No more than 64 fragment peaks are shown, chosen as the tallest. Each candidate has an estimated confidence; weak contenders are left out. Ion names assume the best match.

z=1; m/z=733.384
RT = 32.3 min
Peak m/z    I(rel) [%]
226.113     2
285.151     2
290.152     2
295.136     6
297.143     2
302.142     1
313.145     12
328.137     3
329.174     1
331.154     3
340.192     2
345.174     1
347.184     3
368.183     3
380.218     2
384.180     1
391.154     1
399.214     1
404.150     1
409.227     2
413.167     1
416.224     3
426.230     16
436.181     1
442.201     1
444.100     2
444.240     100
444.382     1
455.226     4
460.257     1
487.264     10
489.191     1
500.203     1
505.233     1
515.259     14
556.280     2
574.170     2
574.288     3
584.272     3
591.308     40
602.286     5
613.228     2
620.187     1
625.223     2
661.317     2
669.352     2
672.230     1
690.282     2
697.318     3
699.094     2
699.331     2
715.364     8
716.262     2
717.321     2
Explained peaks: 347.184 y4; 591.308 y6 +FP; 290.152 b3 +AAF; 444.240 b5 +PG; 515.259 b6 +A; 602.286 b7 +S; 329.174 y4-H2O; 426.230 b5-H2O; 584.272 b7-H2O; 416.224 a5; 487.264 a6; 574.288 a7; 715.364 precursor-H2O; 226.113 int. PGA; 313.145 int. PGAS
Sequence: AAFPGASL (70%) / AAFPQSL (25%)
Neutral mass: 732.377 Da

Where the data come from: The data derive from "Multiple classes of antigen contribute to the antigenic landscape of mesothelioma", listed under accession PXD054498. The sample was sourced from Homo sapiens. The sample: material: pleural effusion cells; clinical group: epithelioid malignant pleural mesothelioma; extract: HLA class I peptides (W6/32 immunoprecipitation). These are peptides measured without any protease digest. Measurements were performed with Bruker Daltonics timsTOF series as the instrument.